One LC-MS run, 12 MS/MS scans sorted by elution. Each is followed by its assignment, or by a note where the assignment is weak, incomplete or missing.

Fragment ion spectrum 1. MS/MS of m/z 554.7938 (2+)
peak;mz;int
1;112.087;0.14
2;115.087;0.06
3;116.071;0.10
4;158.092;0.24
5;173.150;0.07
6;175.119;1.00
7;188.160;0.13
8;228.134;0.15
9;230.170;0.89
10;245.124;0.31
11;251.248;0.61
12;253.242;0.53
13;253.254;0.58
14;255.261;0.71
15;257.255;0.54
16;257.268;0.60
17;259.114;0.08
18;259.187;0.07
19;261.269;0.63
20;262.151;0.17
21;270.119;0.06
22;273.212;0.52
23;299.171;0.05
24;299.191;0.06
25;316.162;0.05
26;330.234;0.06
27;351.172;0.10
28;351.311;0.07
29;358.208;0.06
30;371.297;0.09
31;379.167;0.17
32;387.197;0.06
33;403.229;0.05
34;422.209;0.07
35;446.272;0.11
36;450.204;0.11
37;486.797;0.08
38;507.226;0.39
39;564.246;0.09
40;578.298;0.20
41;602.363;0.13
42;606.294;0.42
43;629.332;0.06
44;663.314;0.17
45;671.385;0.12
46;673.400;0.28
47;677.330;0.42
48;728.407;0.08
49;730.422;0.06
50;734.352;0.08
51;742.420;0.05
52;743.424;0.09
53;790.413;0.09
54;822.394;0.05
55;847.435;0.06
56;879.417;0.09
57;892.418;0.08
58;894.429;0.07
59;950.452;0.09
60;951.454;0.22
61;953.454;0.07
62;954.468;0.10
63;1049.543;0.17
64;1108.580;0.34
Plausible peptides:
  [+229.1629]-AC[+45.9877]GGVASLR, probability 0.20
  [+229.1629]-C[+45.9877]AGGVASLR, probability 0.10
  [+229.1629]-AC[+45.9877]GGVALSR, probability 0.05
Measured neutral mass: 1107.573 Da
Ion assignments (first sequence): 175.119 = y1 | 446.272 = y4 | 602.363 = y6 | 450.204 = b2 | 507.226 = b3 | 564.246 = b4 | 663.314 = b5 | 734.352 = b6 | 158.092 = y1-NH3 | 358.208 = y3-NH3 | 273.212 = a1 | 422.209 = a2 | 1108.580 = prec | 228.134 = internal GVA | 112.087 = imm R-NH3 | 230.170 = tag ion

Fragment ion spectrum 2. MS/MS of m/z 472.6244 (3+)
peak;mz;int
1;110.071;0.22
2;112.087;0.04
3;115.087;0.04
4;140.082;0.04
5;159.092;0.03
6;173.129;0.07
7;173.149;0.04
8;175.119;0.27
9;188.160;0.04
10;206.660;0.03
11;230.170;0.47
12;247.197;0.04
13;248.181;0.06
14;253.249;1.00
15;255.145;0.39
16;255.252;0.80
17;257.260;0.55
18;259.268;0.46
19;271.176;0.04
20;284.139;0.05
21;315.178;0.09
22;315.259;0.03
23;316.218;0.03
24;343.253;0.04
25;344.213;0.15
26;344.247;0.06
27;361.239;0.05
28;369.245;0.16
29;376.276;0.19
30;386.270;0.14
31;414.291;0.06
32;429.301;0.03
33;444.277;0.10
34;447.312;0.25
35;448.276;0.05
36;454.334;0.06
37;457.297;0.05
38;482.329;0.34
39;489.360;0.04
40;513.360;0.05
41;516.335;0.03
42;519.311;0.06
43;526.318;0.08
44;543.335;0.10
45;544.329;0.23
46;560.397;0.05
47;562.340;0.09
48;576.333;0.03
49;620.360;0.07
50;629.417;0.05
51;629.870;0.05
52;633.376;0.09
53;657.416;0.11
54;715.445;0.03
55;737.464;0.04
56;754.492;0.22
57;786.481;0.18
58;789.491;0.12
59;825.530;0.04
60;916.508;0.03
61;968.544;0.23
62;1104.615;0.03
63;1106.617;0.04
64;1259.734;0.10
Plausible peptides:
  (tmt)-RLPWADAK(tmt) via the M+1 peak, probability 0.99
Mods: a TMT 6/10/11-plex tag on the N-terminus and a TMT 6/10/11-plex tag on K8
Theoretical neutral mass: 1413.8498 Da
Measured neutral mass: 1414.851 Da (M+1 peak)
Ion assignments: 376.276 = y1 | 447.312 = y2 | 562.340 = y3 | 633.376 = y4 | 916.508 = y6 | 386.270 = b1 | 968.544 = b6 | 429.301 = y2-H2O | 544.329 = y3-H2O | 482.329 = b2-NH3 | 112.087 = imm R-NH3 | 159.092 = imm W | 230.170 = tag ion

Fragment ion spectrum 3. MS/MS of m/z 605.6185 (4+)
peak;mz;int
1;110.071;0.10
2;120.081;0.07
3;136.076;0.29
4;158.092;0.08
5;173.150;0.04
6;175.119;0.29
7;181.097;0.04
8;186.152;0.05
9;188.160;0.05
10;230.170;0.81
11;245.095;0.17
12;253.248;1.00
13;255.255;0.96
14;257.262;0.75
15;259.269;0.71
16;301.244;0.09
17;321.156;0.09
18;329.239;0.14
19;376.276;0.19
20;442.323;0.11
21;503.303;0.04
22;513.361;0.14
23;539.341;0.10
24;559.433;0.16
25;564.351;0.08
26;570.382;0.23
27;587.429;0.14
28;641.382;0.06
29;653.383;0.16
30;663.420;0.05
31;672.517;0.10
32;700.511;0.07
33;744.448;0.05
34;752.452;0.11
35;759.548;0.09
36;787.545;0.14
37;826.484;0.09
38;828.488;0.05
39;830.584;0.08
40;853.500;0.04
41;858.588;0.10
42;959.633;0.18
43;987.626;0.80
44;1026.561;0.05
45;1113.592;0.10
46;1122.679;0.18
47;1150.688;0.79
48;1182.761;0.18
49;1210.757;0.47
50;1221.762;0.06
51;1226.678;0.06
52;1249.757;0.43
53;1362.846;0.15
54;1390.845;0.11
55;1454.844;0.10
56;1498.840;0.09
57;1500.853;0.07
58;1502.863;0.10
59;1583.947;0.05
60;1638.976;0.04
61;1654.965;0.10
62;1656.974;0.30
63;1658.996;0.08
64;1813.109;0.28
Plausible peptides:
  (tmt)-VIAGPGEK(tmt)PM(ox)IVVNYK(tmt) via the M+1 peak, probability 0.85
  (tmt)-VIAGPGEK(tmt)P(ox)MIVVNYK(tmt) via the M+1 peak, probability 0.15
Mods: a TMT 6/10/11-plex tag on the N-terminus, a TMT 6/10/11-plex tag on K8, oxidation on M10 and a TMT 6/10/11-plex tag on K16
Theoretical neutral mass: 2417.4325 Da
Measured neutral mass: 2418.445 Da (M+1 peak)
Ion assignments (first sequence): 376.276 = y1 | 539.341 = y2 | 653.383 = y3 | 752.452 = y4 | 329.239 = b1 | 442.323 = b2 | 513.361 = b3 | 570.382 = b4 | 853.500 = b7 | 1210.757 = b8 | 1454.844 = b10 | 1390.845 = b10-CH4SO | 301.244 = a1 | 1182.761 = a8 | 136.076 = imm Y | 230.170 = tag ion

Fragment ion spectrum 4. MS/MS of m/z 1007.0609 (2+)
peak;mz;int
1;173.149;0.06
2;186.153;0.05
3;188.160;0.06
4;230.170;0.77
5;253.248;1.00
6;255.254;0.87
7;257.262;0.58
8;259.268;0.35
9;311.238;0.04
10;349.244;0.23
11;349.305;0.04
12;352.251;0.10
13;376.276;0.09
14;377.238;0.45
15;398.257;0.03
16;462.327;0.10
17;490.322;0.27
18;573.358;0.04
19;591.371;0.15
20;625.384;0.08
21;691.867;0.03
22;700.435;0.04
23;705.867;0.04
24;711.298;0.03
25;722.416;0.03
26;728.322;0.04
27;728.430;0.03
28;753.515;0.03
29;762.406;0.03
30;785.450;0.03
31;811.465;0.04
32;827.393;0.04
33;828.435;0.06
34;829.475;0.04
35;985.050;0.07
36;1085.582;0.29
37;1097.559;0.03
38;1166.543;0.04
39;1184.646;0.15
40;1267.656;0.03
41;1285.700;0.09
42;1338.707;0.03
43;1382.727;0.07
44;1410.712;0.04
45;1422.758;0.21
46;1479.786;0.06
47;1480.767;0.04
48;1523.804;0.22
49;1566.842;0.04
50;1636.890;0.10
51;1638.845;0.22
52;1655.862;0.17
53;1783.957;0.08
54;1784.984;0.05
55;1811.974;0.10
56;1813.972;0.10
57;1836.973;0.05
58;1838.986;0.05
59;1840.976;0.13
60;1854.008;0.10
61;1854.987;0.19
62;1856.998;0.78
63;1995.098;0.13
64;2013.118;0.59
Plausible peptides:
  (tmt)-FITHTVPFSEINK(tmt) with a sodium ion in place of a proton (+21.982 Da) (unlocalised), probability 0.90
Measured neutral mass: 2012.107 Da
Ion assignments: 376.276 = y1 | 1085.582 = y7 | 1184.646 = y8 | 1285.700 = y9 | 1422.758 = y10 | 1636.890 = y12 | 377.238 = b1 | 490.322 = b2 | 591.371 = b3 | 728.430 = b4 | 829.475 = b5 | 1410.712 = b10 | 705.867 = b10 2+ | 1523.804 = b11 | 762.406 = b11 2+ | 573.358 = b3-H2O | 811.465 = b5-H2O | 349.244 = a1 | 462.327 = a2 | 700.435 = a4 | 1382.727 = a10 | 2013.118 = prec | 230.170 = tag ion

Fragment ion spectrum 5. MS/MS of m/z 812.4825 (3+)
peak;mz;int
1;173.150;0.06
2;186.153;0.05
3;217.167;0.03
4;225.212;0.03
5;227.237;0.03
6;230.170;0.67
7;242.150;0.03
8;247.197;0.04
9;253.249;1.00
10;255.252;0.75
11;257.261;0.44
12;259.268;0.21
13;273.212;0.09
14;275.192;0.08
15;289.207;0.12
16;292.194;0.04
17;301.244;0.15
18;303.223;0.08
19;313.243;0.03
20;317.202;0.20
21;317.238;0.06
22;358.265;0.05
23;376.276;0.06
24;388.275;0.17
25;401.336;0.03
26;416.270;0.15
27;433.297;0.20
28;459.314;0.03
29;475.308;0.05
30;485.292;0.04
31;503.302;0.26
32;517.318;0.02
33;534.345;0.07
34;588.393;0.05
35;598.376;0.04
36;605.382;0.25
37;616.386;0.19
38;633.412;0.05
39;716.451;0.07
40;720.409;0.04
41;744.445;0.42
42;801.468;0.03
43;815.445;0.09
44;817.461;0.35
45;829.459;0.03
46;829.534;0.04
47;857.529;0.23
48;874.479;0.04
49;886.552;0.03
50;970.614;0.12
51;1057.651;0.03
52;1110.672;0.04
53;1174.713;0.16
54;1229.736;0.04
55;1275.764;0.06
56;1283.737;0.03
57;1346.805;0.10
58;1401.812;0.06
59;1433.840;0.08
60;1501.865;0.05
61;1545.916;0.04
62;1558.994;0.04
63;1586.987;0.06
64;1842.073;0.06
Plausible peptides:
  (tmt)-SSLISLHDHRLLLDATGK(tmt) via the M+1 peak, probability 0.90
Mods: a TMT 6/10/11-plex tag on the N-terminus and a TMT 6/10/11-plex tag on K18
Theoretical neutral mass: 2433.4109 Da
Measured neutral mass: 2434.426 Da (M+1 peak)
Ion assignments: 376.276 = y1 | 433.297 = y2 | 534.345 = y3 | 605.382 = y4 | 720.409 = y5 | 317.202 = b1 | 517.318 = b3 | 801.468 = b12 2+ | 358.265 = y1-H2O | 416.270 = y2-NH3 | 289.207 = a1 | 230.170 = tag ion

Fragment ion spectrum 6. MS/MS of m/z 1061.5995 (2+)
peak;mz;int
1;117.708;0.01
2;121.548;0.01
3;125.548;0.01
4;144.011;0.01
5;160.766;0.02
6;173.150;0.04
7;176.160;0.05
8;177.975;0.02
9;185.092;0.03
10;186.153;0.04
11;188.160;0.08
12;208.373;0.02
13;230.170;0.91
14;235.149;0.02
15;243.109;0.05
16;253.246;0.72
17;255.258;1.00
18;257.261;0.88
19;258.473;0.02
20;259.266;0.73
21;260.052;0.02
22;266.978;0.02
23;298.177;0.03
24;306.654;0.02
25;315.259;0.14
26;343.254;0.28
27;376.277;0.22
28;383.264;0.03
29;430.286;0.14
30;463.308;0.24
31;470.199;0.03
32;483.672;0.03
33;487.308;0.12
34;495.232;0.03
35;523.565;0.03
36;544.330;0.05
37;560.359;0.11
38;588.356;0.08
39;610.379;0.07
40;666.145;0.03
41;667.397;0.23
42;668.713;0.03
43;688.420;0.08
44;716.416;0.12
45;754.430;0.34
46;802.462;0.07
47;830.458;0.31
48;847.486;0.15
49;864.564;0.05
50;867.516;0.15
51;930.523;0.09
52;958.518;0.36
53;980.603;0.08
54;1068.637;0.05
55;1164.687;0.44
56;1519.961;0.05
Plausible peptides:
  (tmt)-LSGTQNQPSLLSGFSK(tmt), probability 0.99
Mods: a TMT 6/10/11-plex tag on the N-terminus and a TMT 6/10/11-plex tag on K16
Theoretical neutral mass: 2121.1836 Da
Mass error: +0.4 ppm
Measured neutral mass: 2121.184 Da
Ion assignments: 376.277 = y1 | 463.308 = y2 | 610.379 = y3 | 667.397 = y4 | 754.430 = y5 | 867.516 = y6 | 980.603 = y7 | 1164.687 = y9 | 343.254 = b1 | 430.286 = b2 | 487.308 = b3 | 588.356 = b4 | 716.416 = b5 | 830.458 = b6 | 958.518 = b7 | 315.259 = a1 | 560.359 = a4 | 688.420 = a5 | 802.462 = a6 | 930.523 = a7 | 298.177 = internal PSL | 230.170 = tag ion

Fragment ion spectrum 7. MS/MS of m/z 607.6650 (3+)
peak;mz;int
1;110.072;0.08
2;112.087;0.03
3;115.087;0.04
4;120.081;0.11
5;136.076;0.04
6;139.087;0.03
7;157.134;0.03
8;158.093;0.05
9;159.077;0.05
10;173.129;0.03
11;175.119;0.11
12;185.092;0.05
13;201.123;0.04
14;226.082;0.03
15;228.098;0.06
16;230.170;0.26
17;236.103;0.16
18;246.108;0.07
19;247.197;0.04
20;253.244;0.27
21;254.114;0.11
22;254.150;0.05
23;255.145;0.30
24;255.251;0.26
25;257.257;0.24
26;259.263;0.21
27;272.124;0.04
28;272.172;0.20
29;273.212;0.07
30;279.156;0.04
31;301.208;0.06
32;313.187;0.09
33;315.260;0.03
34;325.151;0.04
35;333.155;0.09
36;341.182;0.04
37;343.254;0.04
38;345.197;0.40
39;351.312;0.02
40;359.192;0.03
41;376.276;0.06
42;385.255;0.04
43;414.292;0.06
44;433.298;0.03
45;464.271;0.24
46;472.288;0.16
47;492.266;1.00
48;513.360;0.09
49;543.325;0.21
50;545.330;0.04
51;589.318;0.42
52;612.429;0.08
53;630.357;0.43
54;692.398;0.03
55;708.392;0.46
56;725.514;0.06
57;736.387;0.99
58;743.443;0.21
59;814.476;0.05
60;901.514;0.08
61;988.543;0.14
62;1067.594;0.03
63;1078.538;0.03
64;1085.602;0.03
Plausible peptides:
  (tmt)-DFPFPSSALSASLPR, probability 0.75
Measured neutral mass: 1819.973 Da
Ion assignments: 175.119 = y1 | 272.172 = y2 | 385.255 = y3 | 472.288 = y4 | 543.325 = y5 | 630.357 = y6 | 743.443 = y7 | 814.476 = y8 | 901.514 = y9 | 988.543 = y10 | 1085.602 = y11 | 345.197 = b1 | 492.266 = b2 | 589.318 = b3 | 736.387 = b4 | 1078.538 = b8 | 158.093 = y1-NH3 | 255.145 = y2-NH3 | 1067.594 = y11-H2O | 464.271 = a2 | 708.392 = a4 | 159.077 = internal SA | 173.129 = internal LS-CO | 185.092 = internal PS | 201.123 = internal LS | 228.098 = internal SSA-H2O | 246.108 = internal SSA | 254.114 = internal PSS-H2O | 272.124 = internal PSS | 359.192 = internal SSAL | 112.087 = imm R-NH3 | 120.081 = imm F | 230.170 = tag ion

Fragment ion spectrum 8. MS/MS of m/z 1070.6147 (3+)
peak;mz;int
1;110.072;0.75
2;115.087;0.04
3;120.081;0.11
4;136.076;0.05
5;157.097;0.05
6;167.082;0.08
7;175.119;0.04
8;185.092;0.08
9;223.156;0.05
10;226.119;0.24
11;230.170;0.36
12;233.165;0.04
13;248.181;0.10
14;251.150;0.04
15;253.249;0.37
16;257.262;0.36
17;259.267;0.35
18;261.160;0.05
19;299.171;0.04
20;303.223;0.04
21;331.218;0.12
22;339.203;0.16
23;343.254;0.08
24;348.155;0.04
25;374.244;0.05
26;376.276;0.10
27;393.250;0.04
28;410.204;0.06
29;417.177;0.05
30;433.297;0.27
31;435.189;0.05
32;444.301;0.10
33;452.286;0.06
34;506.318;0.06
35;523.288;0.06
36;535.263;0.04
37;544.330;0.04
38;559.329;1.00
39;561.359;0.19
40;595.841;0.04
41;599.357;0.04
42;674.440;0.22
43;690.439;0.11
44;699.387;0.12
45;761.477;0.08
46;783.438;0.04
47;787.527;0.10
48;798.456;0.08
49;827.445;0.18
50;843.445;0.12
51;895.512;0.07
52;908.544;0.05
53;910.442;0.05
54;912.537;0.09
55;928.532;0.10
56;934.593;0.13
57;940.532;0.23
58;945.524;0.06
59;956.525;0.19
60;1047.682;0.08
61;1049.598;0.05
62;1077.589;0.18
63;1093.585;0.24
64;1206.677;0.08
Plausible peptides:
  (tmt)-TIDPNGLH(ox)LPSYSPSPQLIFIIQGK(tmt), probability 0.10
  (tmt)-TIDP(ox)NGLHLPSYSPSPQLIFIIQGK(tmt), probability 0.05
  (tmt)-TIDPNGLHLPSYSP(ox)SPQLIFIIQGK(tmt), probability 0.05
  (tmt)-TIDPNGLHLPSYSPSP(ox)QLIFIIQGK(tmt), probability 0.05
Measured neutral mass: 3208.822 Da
Ion assignments (first sequence): 376.276 = y1 | 433.297 = y2 | 561.359 = y3 | 674.440 = y4 | 787.527 = y5 | 934.593 = y6 | 1047.682 = y7 | 331.218 = b1 | 444.301 = b2 | 559.329 = b3 | 827.445 = b6 | 940.532 = b7 | 1093.585 = b8 | 1206.677 = b9 | 544.330 = y3-NH3 | 945.524 = y15-NH3 2+ | 303.223 = a1 | 912.537 = a7 | 157.097 = internal PS-CO | 167.082 = internal PS-H2O | 185.092 = internal PS | 226.119 = internal PQ | 233.165 = internal IF-CO | 261.160 = internal IF | 299.171 = internal IQG | 339.203 = internal PQL | 348.155 = internal PSY | 374.244 = internal LIF | 410.204 = internal PSPQ | 435.189 = internal PSYS | 452.286 = internal PQLI | 523.288 = internal PSPQL | 535.263 = internal PNGLH(ox) | 599.357 = internal PQLIF | 110.072 = imm H | 120.081 = imm F | 136.076 = imm Y | 230.170 = tag ion

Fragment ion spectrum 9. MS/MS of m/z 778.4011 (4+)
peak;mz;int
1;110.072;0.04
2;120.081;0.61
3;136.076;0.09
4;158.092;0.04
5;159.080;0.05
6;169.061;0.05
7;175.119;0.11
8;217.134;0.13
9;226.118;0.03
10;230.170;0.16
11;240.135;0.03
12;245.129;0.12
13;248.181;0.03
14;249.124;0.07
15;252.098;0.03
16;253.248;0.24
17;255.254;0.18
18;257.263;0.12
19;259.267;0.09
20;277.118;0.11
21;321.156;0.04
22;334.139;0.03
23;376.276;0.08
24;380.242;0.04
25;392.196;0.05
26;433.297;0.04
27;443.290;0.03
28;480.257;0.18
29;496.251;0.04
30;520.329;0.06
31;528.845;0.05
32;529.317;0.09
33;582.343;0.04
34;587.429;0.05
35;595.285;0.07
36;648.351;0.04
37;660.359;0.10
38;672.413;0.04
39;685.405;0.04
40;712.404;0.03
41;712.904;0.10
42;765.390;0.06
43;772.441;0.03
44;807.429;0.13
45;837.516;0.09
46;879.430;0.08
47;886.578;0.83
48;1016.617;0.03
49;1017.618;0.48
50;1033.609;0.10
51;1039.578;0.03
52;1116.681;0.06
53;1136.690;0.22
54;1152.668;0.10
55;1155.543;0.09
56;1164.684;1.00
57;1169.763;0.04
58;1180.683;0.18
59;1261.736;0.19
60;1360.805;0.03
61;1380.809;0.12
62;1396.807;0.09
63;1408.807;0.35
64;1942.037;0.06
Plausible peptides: no peptide assigned
Measured neutral mass: 3109.575 Da

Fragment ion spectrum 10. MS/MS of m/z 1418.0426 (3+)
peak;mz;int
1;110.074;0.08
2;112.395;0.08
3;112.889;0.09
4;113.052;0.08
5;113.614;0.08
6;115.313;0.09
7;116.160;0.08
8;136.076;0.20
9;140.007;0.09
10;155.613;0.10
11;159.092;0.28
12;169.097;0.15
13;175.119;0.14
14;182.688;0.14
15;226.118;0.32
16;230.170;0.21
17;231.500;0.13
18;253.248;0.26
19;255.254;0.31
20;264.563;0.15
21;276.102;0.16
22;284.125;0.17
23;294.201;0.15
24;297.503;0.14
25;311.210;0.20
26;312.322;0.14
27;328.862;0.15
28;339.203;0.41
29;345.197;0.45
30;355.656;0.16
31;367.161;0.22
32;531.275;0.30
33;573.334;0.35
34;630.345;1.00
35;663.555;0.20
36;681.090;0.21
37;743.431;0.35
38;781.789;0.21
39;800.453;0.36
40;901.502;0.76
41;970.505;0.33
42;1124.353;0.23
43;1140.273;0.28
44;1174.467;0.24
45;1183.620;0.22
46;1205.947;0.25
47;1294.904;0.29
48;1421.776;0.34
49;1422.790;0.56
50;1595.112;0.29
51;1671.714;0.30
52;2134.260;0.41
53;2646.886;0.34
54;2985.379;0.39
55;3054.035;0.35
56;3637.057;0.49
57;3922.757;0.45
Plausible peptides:
  (tmt)-DWVLGTPEGTWVSMGVYSDGSYNVPAGLIYSFPVTTR via the M+1 peak, probability 0.85
  (tmt)-DWVLGTPEGTWVSMGVYSDGSYN(deam)VPAGLIYSFPVTTR, probability 0.05
Mods: a TMT 6/10/11-plex tag on the N-terminus
Theoretical neutral mass: 4250.0873 Da
Measured neutral mass: 4251.106 Da (M+1 peak)
Ion assignments (first sequence): 175.119 = y1 | 573.334 = y5 | 970.505 = y8 | 1421.776 = y13 | 345.197 = b1 | 531.275 = b2 | 630.345 = b3 | 743.431 = b4 | 800.453 = b5 | 901.502 = b6 | 226.118 = internal PAG | 276.102 = internal SMG | 284.125 = internal PEG | 339.203 = internal PAGL | 136.076 = imm Y | 159.092 = imm W | 230.170 = tag ion | 1422.790 = y13 iso1

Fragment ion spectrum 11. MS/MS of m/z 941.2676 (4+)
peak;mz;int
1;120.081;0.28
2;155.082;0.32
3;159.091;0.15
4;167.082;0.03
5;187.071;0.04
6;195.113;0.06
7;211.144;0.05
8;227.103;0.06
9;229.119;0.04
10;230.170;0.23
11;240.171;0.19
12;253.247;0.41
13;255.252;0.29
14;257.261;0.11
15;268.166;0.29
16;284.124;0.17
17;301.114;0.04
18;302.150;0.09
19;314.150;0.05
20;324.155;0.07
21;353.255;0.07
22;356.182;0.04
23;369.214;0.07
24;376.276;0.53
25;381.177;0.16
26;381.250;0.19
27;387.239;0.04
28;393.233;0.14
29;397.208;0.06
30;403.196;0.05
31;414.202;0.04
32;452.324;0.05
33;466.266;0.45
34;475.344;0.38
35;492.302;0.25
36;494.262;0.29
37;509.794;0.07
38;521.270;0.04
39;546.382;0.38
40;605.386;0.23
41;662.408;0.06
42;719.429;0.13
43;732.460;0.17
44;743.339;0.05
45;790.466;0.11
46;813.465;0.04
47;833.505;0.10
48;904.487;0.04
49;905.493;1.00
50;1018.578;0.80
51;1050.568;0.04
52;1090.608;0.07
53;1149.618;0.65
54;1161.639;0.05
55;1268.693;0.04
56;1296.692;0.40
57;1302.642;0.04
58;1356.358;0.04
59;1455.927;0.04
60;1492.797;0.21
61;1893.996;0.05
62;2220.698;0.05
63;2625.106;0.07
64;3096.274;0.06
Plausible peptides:
  (tmt)-YVIGGADLMFPGILVPPEGLPSFAAGETWAVK(tmt) via the M+1 peak, probability 0.99
Mods: a TMT 6/10/11-plex tag on the N-terminus and a TMT 6/10/11-plex tag on K32
Theoretical neutral mass: 3760.0356 Da
Measured neutral mass: 3761.041 Da (M+1 peak)
Ion assignments: 376.276 = y1 | 475.344 = y2 | 546.382 = y3 | 732.460 = y4 | 833.505 = y5 | 1090.608 = y8 | 1161.639 = y9 | 1492.797 = y12 | 393.233 = b1 | 492.302 = b2 | 605.386 = b3 | 662.408 = b4 | 719.429 = b5 | 790.466 = b6 | 905.493 = b7 | 1018.578 = b8 | 1149.618 = b9 | 1296.692 = b10 | 1268.693 = a10 | 155.082 = internal PG | 187.071 = internal AD | 195.113 = internal PP | 211.144 = internal LP | 227.103 = internal PE | 229.119 = internal DL | 268.166 = internal PGI | 284.124 = internal PEG | 301.114 = internal GGAD | 302.150 = internal FPG | 324.155 = internal PPE | 381.177 = internal PPEG | 381.250 = internal PGIL | 397.208 = internal PEGL | 403.196 = internal PSFA | 494.262 = internal PPEGL | 120.081 = imm F | 159.091 = imm W | 230.170 = tag ion

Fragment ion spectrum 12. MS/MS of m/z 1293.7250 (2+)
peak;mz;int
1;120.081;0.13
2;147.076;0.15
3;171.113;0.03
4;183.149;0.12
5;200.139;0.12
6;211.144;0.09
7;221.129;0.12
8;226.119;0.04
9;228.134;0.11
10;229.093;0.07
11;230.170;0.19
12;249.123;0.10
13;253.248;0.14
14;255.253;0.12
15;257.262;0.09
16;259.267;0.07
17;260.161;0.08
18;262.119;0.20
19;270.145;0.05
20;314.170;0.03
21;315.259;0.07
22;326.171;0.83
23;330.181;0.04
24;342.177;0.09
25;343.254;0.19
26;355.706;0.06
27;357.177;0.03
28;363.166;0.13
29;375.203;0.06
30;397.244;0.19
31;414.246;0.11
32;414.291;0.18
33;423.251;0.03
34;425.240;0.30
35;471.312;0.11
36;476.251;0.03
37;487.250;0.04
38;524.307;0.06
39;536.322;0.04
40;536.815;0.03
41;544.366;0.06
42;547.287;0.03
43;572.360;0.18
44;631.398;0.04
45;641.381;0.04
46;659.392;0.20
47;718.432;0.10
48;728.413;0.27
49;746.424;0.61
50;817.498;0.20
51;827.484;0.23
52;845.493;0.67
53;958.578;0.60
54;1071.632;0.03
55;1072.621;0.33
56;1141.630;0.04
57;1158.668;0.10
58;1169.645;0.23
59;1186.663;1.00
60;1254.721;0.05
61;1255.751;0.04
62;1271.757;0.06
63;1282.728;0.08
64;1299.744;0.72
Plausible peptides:
  (tmt)-LAGTSSVINNLPLDVVAATFNLQ, probability 0.99
Mods: a TMT 6/10/11-plex tag on the N-terminus
Theoretical neutral mass: 2585.4268 Da
Mass error: +3.4 ppm
Measured neutral mass: 2585.435 Da
Ion assignments: 147.076 = y1 | 260.161 = y2 | 343.254 = b1 | 414.291 = b2 | 471.312 = b3 | 572.360 = b4 | 659.392 = b5 | 746.424 = b6 | 845.493 = b7 | 958.578 = b8 | 1072.621 = b9 | 1186.663 = b10 | 1299.744 = b11 | 357.177 = y3-NH3 | 641.381 = b5-H2O | 728.413 = b6-H2O | 827.484 = b7-H2O | 1169.645 = b10-NH3 | 1282.728 = b11-NH3 | 315.259 = a1 | 544.366 = a4 | 631.398 = a5 | 718.432 = a6 | 817.498 = a7 | 1158.668 = a10 | 1271.757 = a11 | 171.113 = internal VA | 183.149 = internal LP-CO | 200.139 = internal IN-CO | 211.144 = internal LP | 221.129 = internal TF-CO | 228.134 = internal IN | 229.093 = internal NN | 249.123 = internal TF | 262.119 = internal FN | 314.170 = internal DVV | 326.171 = internal PLD | 342.177 = internal INN | 363.166 = internal TFN | 375.203 = internal FNL | 425.240 = internal PLDV | 476.251 = internal TFNL | 524.307 = internal PLDVV | 120.081 = imm F | 230.170 = tag ion

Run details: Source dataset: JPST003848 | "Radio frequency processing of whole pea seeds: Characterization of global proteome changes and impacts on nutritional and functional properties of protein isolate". The sample under study is from Lathyrus oleraceus subsp. oleraceus. Yellow pea seeds were treated with radio frequency processing and the protein isolate was analysed by TMT-labelled global proteomics. Runs are fractions of two TMT plexes; the mixed conditions are labelled within each run. The sample: material: seed protein isolate. Digestion of the proteins employed trypsin. Instrument used: Q Exactive.